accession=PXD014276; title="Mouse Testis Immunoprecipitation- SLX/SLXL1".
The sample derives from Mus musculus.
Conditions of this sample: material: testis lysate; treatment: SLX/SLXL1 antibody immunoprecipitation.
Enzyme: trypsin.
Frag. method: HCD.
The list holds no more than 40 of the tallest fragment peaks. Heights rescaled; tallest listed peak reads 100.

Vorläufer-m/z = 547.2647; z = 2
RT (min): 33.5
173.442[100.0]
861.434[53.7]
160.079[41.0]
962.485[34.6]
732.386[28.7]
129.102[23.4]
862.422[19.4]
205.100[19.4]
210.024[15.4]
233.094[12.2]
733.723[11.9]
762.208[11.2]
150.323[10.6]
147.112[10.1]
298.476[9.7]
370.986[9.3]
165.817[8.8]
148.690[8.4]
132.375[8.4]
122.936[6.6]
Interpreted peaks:
| m/z | ion |
|---|---|
| 147.112 | y1+ |
| 732.386 | y6+ |
| 861.434 | y7+ |
| 233.094 | b2+ |
| 129.102 | y1-H2O+ |
| 205.100 | a2+ |
Likeliest peptide: MTEEQQSLK, probability 0.99
Mods: none | Mass error: +2.5 ppm | Bond coverage: 3 of 8 | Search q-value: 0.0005 | Species: Mus musculus